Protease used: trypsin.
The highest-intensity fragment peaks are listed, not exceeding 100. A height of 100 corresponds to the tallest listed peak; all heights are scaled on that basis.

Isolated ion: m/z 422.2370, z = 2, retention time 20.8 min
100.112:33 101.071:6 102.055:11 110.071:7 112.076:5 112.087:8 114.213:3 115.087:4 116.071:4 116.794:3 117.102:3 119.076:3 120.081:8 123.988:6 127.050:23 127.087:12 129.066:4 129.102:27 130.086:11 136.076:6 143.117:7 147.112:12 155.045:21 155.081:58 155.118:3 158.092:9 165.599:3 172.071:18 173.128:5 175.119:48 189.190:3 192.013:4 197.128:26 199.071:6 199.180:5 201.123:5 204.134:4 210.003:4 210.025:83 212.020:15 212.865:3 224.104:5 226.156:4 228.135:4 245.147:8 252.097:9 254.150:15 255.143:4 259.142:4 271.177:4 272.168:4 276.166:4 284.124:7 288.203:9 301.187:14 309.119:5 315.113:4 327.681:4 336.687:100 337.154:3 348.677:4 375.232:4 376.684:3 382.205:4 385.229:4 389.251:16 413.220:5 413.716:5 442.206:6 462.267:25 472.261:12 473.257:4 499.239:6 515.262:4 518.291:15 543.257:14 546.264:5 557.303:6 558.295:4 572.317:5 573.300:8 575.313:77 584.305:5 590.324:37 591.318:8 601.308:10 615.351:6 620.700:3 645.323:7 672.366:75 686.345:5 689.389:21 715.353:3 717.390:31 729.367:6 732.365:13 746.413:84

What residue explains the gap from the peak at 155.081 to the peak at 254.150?
The difference is 99.069, which corresponds to valine (V), residue mass 99.068.

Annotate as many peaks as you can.
101.071 Q immonium | 112.087 R-NH3 immonium | 127.087 a2 | 155.081 b2 | 158.092 y1-NH3 | 173.128 internal VT-CO | 175.119 y1 | 201.123 internal VT | 226.156 a3 | 228.135 internal VQ | 254.150 b3 | 259.142 y2-NH3 | 276.166 y2 | 336.687 y6-NH3 2+ | 375.232 y3 | 382.205 b4 | 462.267 y4 | 572.317 y5-H2O | 573.300 y5-NH3 | 590.324 y5 | 672.366 y6-NH3 | 689.389 y6 | 746.413 y7

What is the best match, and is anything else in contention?
* PGVQSVTR [near certain, 99%]

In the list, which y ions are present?
y1, y2, y3, y4, y5, y6 and y7.

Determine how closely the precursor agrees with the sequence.
The theoretical m/z is 422.2378, which gives an error of -1.9 ppm.